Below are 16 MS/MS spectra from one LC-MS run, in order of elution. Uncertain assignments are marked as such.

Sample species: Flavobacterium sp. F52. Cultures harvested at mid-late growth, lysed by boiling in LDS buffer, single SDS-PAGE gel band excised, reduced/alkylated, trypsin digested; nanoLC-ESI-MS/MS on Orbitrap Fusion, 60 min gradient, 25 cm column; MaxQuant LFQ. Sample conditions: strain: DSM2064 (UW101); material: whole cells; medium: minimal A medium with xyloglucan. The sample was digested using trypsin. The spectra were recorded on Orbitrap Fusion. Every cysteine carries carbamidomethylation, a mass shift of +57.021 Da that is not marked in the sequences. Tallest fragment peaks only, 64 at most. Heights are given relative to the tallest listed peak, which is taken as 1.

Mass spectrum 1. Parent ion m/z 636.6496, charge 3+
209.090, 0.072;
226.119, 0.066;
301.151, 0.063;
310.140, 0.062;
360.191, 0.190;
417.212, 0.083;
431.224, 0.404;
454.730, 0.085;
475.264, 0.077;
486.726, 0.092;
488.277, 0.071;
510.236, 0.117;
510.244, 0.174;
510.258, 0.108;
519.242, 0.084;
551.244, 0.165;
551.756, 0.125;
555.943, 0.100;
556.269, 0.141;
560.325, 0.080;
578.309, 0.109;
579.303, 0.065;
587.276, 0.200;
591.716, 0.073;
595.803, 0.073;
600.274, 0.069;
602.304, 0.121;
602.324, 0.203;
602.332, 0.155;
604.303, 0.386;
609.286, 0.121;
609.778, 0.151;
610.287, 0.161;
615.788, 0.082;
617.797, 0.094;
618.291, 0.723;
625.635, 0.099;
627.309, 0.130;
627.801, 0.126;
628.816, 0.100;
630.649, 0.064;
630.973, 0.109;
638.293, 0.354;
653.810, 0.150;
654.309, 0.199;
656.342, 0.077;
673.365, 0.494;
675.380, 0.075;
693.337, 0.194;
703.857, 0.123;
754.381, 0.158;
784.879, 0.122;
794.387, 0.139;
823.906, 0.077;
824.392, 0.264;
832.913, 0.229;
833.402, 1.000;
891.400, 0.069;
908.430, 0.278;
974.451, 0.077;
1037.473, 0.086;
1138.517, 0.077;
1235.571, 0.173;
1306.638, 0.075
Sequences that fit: no peptide assigned
Precursor neutral mass: 1906.927 Da

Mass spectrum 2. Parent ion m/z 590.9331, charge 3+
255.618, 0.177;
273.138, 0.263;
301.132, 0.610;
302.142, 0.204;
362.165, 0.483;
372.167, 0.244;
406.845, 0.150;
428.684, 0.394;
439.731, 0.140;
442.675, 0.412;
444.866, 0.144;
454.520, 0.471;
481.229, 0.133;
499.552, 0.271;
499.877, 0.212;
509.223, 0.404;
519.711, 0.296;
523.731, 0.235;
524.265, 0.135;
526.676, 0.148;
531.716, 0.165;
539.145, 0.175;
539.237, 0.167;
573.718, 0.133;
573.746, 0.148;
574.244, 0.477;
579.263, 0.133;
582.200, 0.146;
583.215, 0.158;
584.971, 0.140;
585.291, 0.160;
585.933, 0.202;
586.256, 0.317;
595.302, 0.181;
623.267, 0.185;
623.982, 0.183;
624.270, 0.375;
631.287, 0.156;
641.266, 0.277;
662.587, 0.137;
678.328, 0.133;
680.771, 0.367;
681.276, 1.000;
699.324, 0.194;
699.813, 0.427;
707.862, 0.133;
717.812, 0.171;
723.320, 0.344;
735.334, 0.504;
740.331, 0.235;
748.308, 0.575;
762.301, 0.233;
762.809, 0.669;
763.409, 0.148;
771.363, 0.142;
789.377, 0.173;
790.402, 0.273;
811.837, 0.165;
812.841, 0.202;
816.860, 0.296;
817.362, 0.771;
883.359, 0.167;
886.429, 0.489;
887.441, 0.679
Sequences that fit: unidentified
Precursor neutral mass: 1769.777 Da

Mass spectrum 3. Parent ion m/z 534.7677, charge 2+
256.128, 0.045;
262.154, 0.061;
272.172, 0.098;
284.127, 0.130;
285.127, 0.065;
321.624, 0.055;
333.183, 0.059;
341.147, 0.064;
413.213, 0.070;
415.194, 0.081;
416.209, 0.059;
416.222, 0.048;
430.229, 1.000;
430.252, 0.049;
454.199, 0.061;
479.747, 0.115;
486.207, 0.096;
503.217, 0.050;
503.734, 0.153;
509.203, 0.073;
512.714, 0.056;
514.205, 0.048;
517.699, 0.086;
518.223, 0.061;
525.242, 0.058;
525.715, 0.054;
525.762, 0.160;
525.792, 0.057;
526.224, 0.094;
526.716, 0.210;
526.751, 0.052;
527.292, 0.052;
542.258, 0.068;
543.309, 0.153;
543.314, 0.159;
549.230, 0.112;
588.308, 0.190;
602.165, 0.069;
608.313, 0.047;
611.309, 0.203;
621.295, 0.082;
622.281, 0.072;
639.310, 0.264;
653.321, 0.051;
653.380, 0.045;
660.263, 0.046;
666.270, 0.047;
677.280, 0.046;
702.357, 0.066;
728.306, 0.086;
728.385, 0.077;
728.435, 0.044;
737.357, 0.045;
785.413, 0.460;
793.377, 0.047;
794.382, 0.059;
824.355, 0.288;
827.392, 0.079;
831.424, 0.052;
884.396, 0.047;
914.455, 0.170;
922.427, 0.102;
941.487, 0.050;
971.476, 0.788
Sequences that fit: unidentified
Precursor neutral mass: 1067.521 Da

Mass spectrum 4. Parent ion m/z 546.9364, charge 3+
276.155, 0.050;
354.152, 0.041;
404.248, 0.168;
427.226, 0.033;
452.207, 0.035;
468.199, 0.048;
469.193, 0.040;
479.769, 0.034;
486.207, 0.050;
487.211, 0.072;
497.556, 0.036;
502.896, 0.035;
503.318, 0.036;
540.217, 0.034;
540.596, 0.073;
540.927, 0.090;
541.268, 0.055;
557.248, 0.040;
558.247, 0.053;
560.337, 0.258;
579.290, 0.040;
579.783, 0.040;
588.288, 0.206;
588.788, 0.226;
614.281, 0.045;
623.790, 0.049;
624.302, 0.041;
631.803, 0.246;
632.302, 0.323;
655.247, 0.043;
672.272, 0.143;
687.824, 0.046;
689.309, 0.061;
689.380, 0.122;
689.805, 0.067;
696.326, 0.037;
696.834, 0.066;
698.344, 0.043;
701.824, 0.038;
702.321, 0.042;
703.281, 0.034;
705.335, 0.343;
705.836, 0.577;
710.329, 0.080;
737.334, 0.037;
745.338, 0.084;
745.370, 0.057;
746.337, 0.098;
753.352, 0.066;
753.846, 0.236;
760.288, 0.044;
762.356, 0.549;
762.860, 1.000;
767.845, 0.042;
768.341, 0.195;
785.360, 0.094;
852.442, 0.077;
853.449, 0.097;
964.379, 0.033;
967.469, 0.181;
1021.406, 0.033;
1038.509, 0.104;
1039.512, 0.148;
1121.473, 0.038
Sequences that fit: unidentified
Precursor neutral mass: 1637.787 Da
A peptide near this m/z would explain some peaks: INFSHADYEGVKEK, 3+, precursor 546.27. Ions: y2 276.155, y3 404.248, y4 503.318, y5 560.337, y6 689.380, b7 785.360, y7 852.442, y8 967.469, y9 1038.509

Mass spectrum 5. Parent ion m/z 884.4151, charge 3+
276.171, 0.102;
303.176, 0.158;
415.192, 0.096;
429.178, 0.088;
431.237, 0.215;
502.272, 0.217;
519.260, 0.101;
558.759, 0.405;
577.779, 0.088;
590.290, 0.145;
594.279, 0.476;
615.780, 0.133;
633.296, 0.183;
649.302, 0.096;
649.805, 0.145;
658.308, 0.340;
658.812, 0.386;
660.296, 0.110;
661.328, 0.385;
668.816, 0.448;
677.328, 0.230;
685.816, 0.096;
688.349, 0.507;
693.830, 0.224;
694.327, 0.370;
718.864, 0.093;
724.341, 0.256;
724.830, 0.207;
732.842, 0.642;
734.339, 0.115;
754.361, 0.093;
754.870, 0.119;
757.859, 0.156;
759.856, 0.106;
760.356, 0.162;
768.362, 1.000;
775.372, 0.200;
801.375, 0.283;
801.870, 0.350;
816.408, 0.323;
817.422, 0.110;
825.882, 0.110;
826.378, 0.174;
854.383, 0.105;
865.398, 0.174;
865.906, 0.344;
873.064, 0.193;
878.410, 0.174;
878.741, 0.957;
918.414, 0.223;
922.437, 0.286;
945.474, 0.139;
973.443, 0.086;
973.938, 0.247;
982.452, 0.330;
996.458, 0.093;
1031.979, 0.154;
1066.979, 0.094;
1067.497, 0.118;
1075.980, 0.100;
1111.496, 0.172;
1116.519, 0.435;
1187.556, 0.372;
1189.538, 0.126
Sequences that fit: unknown
Precursor neutral mass: 2650.223 Da

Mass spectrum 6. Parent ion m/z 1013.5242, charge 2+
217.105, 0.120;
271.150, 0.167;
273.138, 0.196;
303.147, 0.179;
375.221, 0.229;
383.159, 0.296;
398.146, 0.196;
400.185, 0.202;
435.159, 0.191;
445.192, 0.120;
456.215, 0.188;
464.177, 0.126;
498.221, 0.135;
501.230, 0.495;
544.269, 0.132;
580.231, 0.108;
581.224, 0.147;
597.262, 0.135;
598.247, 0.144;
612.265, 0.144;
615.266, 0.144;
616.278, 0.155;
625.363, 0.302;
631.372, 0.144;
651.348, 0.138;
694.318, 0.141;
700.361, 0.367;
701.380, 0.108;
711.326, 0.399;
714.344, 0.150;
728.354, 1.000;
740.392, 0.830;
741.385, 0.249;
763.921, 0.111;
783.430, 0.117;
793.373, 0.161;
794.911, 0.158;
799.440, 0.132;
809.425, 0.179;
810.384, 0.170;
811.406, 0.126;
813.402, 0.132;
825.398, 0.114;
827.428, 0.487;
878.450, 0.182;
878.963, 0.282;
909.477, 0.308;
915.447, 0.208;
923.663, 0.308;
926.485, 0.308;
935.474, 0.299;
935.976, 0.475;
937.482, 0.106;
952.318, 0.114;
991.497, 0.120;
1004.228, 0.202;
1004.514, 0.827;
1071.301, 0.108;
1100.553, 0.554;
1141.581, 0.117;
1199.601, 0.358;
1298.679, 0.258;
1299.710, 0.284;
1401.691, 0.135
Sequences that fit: none found
Precursor neutral mass: 2025.034 Da

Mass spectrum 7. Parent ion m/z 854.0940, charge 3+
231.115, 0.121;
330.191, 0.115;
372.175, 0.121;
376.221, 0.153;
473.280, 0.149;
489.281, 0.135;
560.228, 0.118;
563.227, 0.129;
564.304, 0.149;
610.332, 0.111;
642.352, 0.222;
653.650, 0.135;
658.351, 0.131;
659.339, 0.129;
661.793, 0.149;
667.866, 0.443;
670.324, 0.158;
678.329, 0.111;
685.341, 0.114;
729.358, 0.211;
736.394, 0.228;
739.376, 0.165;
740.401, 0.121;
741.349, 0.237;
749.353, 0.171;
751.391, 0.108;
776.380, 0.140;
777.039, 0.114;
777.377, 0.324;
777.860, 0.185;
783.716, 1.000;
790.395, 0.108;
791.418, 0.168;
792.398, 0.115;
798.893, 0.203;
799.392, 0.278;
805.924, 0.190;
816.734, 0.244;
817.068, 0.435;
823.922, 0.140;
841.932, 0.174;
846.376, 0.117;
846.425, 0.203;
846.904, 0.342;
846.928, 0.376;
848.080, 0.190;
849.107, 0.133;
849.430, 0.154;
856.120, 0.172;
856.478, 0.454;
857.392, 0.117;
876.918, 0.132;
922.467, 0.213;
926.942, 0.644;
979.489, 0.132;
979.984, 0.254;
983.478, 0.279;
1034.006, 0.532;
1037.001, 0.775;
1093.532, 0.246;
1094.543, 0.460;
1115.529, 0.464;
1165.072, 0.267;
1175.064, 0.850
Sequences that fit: no reliable match
Precursor neutral mass: 2559.260 Da

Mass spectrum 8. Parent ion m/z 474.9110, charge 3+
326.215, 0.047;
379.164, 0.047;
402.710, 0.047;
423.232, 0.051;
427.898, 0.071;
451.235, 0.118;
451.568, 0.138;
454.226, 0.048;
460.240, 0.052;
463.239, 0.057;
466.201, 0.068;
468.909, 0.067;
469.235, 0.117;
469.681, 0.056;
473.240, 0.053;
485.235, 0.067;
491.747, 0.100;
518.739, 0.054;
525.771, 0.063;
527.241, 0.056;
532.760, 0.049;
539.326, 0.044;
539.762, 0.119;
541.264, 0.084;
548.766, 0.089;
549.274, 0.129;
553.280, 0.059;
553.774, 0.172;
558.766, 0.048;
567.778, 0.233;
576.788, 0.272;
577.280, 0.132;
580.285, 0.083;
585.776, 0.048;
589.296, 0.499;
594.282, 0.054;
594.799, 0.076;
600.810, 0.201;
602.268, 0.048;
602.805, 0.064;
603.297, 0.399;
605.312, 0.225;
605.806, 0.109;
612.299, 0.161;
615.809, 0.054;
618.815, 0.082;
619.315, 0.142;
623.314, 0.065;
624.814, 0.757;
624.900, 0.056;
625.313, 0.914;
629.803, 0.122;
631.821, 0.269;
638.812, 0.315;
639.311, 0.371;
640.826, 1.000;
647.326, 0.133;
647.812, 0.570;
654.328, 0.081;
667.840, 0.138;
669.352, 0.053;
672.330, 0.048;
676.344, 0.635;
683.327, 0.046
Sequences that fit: none found
Precursor neutral mass: 1421.711 Da

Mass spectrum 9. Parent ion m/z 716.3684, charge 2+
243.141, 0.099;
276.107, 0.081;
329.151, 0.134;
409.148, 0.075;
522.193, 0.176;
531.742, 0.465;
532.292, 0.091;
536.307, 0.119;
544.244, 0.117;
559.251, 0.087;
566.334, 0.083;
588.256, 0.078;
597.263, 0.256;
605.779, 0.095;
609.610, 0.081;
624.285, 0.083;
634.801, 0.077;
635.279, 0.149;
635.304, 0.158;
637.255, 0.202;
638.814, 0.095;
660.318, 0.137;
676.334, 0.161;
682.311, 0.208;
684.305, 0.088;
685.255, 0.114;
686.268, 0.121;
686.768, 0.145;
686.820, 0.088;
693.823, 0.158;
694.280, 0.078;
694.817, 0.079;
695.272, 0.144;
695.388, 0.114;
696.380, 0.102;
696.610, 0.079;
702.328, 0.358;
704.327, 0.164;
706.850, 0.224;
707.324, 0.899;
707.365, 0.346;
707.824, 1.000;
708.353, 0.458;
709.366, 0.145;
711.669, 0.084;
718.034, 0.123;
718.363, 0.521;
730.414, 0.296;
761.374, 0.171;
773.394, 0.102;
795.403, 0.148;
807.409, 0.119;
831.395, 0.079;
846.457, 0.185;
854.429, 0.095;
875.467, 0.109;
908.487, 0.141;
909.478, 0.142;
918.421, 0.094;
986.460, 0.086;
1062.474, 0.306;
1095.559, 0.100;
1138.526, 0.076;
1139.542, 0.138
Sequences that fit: not identified
Precursor neutral mass: 1430.722 Da

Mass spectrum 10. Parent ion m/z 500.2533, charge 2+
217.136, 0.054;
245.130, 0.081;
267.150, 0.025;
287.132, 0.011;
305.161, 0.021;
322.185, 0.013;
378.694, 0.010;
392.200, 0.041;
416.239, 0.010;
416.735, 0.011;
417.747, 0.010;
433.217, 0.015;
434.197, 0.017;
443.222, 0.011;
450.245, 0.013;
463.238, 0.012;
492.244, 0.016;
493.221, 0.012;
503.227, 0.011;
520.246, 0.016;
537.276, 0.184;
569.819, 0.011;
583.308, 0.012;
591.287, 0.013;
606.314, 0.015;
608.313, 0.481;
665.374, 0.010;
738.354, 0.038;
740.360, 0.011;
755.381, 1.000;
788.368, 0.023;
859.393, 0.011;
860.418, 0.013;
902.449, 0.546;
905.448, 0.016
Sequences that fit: not identified
Precursor neutral mass: 998.492 Da

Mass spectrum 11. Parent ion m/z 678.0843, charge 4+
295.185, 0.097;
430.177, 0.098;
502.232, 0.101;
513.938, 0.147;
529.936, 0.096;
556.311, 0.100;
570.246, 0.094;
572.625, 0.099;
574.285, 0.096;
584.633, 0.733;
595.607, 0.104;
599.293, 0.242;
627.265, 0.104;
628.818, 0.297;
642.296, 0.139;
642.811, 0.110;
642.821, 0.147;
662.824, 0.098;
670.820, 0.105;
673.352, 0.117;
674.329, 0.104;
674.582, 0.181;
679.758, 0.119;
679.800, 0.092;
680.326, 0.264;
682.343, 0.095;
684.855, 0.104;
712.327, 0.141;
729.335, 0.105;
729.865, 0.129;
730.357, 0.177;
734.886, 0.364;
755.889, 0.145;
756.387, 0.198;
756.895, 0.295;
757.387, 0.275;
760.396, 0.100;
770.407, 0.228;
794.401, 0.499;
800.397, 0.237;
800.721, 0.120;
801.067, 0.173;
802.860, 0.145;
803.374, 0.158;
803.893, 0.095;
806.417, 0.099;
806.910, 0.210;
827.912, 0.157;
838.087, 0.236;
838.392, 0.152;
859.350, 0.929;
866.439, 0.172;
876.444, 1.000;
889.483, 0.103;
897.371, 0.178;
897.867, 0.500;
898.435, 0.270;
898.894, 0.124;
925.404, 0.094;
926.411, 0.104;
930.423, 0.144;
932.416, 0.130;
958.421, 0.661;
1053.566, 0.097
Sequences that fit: no peptide assigned
Precursor neutral mass: 2708.308 Da

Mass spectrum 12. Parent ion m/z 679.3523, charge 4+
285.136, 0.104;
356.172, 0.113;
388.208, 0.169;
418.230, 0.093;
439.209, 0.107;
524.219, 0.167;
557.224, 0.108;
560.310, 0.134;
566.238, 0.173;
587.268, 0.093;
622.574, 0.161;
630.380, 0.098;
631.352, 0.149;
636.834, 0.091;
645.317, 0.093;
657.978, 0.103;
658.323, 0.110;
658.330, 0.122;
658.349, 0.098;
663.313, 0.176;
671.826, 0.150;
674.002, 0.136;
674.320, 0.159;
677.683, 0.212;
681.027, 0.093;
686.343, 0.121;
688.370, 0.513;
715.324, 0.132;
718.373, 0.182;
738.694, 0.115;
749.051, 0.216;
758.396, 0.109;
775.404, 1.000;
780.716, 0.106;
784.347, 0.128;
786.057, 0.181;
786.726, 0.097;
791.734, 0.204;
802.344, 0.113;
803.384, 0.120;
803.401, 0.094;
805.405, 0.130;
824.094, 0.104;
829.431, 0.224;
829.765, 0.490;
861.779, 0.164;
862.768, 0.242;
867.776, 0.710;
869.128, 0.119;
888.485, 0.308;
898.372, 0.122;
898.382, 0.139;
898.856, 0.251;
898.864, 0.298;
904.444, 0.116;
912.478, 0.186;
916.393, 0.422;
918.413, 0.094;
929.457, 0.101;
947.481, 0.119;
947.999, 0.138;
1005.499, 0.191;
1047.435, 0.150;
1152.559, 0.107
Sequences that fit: no reliable match
Precursor neutral mass: 2713.380 Da

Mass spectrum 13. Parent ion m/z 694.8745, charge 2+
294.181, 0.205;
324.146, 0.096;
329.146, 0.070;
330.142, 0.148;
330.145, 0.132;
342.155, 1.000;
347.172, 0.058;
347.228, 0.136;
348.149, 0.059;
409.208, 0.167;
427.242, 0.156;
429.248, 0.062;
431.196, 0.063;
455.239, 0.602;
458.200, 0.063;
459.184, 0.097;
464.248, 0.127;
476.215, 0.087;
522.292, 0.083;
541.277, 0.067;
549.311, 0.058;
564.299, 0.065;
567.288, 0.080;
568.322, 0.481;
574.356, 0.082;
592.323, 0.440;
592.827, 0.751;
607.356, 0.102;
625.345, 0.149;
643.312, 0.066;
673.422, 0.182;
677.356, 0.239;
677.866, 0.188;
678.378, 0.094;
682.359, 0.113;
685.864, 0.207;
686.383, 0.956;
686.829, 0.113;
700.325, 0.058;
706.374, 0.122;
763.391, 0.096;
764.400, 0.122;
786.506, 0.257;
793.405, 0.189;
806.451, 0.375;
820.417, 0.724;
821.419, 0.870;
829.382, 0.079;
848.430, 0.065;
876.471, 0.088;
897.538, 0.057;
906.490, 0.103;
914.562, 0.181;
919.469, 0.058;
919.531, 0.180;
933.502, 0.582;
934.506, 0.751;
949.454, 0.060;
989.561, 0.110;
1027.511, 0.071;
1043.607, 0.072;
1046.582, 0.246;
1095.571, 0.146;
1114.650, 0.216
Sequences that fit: no reliable match
Precursor neutral mass: 1387.734 Da
A peptide near this m/z would explain some peaks: GFHILGGPSLDFK, 2+, precursor 694.37. Ions: y2 294.181, b3 342.155, y3 409.208, b4 455.239, y4 522.292, b5 568.322, b6 625.345, y6 706.374, y8 820.417, y9 933.502, y10 1046.582

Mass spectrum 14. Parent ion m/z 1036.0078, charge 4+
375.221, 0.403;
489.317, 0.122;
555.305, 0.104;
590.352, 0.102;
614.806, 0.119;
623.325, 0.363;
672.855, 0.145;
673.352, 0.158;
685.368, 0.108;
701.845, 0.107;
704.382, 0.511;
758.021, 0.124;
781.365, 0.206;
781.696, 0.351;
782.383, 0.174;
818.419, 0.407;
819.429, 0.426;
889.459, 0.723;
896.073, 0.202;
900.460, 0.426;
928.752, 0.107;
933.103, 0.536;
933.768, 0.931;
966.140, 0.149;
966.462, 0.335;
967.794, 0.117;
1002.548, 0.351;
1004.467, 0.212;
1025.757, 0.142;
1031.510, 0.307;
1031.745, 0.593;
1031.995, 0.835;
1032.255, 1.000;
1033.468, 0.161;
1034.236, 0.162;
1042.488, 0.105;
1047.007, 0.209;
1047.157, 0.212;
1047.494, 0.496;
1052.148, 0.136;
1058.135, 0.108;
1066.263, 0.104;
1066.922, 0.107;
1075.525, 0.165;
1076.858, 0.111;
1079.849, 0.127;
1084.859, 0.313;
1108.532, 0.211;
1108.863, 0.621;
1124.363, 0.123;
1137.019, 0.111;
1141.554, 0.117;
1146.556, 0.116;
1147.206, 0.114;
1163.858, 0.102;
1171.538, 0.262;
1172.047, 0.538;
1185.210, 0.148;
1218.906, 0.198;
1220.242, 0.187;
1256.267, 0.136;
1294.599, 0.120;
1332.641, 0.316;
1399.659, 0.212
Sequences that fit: unidentified
Precursor neutral mass: 4140.002 Da

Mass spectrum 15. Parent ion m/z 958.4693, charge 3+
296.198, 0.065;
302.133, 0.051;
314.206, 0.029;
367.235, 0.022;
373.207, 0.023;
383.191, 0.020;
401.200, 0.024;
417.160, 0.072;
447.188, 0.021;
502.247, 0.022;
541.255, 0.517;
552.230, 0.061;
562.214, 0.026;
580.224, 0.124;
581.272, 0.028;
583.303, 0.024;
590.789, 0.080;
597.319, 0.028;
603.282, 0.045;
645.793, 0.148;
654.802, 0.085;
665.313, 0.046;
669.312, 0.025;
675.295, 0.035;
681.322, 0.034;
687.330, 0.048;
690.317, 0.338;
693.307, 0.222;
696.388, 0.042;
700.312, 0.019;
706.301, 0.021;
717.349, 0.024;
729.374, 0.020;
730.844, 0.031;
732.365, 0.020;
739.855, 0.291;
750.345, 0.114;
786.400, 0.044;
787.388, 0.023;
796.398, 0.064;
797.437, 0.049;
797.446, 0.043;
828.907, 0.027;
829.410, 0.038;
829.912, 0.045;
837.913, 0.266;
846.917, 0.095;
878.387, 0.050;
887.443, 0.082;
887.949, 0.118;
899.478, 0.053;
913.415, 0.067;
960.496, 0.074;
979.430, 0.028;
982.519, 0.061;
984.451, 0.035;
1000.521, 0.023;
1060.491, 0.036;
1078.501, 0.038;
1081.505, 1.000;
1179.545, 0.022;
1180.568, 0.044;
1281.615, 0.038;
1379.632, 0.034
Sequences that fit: no peptide assigned
Precursor neutral mass: 2872.386 Da
A peptide near this m/z would explain some peaks: TAEDYLGQTVTEAVITVPAYFNDAQR, 3+, precursor 958.14. Ions: b3 302.133, b4 417.160, b5 580.224, y5 603.282, b6 693.307, b8 878.387, y7 913.415, y8 984.451, b10 1078.501, y9 1081.505, b11 1179.545, y10 1180.568, y11 1281.615, b13 1379.632

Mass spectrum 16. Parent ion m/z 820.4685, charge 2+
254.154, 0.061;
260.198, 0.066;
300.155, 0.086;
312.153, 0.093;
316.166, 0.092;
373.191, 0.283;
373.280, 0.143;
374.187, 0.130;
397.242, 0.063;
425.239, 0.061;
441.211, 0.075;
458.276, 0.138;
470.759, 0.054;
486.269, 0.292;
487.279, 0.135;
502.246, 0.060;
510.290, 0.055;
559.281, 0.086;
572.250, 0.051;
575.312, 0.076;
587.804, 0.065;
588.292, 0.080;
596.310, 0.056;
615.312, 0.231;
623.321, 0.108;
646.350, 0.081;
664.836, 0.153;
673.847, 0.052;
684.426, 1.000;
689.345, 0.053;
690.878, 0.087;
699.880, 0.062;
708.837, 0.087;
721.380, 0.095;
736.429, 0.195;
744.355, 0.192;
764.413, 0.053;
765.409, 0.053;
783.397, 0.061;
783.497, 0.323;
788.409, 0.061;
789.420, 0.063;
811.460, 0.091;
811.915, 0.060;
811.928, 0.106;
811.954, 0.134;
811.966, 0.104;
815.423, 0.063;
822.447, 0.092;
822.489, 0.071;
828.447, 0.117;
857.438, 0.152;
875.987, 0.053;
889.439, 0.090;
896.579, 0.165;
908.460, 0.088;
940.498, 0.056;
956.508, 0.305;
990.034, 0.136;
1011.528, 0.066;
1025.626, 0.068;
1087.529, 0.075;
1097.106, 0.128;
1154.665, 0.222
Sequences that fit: unknown
Precursor neutral mass: 1638.922 Da